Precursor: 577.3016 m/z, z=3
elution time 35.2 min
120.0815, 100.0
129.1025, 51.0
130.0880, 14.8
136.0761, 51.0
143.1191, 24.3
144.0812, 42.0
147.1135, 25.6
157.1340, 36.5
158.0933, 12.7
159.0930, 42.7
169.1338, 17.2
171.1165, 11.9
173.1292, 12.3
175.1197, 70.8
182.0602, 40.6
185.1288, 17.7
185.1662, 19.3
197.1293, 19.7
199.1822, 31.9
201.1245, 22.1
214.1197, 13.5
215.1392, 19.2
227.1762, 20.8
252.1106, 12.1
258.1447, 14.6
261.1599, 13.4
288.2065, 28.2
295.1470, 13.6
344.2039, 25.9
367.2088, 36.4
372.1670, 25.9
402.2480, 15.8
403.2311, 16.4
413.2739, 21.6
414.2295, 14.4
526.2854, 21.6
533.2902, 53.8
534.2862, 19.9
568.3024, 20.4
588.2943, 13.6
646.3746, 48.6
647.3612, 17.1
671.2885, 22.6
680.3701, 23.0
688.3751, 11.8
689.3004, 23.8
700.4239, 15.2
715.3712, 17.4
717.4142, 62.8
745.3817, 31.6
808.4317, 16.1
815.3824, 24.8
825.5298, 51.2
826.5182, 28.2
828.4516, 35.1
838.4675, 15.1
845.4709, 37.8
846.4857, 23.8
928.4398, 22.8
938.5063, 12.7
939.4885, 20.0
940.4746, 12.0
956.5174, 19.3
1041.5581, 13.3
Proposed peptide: EIM(ox)QNGPVQAIMQVR
ID confidence: very high
Other contenders: none
Elemental formula: C72H124N22O23S2 | Calculated mass: 1728.8651 Da | Mass error: +10.3 ppm | Share of listed intensity explained: 25% | Cleavages seen: 8 of 14 | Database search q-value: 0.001 | From protein: Tubulointerstitial nephritis antigen (TINAG, Q9UJW2) | Residues whose order the peaks leave open: I2-G6, P7-V8, Q13-V14
Marked peaks: y1 +R (175.1197), y3 +QV (402.2480), y4 +M (533.2902), y5 +I (646.3746), y6 +A (717.4142), y7 +Q (845.4709), y14^3 (534.2862), b6 (689.3004), y1-17 (158.0933), y7-17 (828.4516), b6-18 (671.2885), a2 (215.1392)

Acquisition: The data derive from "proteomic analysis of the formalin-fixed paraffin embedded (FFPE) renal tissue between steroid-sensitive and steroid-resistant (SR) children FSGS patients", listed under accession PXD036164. Organism of origin: Homo sapiens. Recorded for this sample: material: kidney biopsy, formalin-fixed paraffin-embedded; clinical group: focal segmental glomerulosclerosis (children). Enzymatic digestion was performed using trypsin. Instrument: Q Exactive HF, HCD.